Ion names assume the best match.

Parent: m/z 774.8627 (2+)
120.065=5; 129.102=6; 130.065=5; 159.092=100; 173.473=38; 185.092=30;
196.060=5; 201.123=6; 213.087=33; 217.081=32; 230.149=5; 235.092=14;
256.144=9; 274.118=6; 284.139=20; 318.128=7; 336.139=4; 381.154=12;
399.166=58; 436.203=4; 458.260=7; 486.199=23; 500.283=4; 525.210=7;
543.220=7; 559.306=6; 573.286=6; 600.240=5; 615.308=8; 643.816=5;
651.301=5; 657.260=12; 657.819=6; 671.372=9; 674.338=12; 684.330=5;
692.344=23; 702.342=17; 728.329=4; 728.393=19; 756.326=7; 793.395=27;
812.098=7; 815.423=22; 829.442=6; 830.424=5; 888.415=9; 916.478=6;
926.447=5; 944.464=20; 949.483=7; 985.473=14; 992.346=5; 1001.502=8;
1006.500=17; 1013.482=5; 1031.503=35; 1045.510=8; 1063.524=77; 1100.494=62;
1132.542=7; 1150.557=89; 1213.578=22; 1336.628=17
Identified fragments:
120.065  y1 +T
235.092  y2 +D
336.139  y3 +T
692.344  y6 +KDI
793.395  y7 +T
949.483  y9 +GV
1006.500  y10 +G
1063.524  y11 +G
1150.557  y12 +S
1336.628  y13 +W
213.087  b2 +DP
399.166  b3 +W
486.199  b4 +S
543.220  b5 +G
600.240  b6 +G
657.260  b7 +G
756.326  b8 +V
985.473  b10 +TK
1100.494  b11 +D
1213.578  b12 +I
657.819  b13²⁺ +T
217.081  y2-H2O
318.128  y3-H2O
674.338  y6-H2O
1045.510  y11-H2O
1132.542  y12-H2O
381.154  b3-H2O
525.210  b5-H2O
185.092  a2
201.123  VT internal
230.149  TK internal
256.144  PW-CO internal
274.118  WS internal
284.139  PW internal
458.260  TKDI internal
159.092  W immonium
Candidate sequences:
#1 DPWSGGGVTKDITDT (near certain)
Modifications: none
Formula: C66H101N17O26
Monoisotopic mass: 1547.7104 Da
Cleavages seen: 13 of 14
Taxon: Homo sapiens

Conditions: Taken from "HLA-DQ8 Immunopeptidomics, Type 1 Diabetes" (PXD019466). Sample origin: Homo sapiens. The peptides were measured without protease digestion. Acquisition was done on Orbitrap Fusion.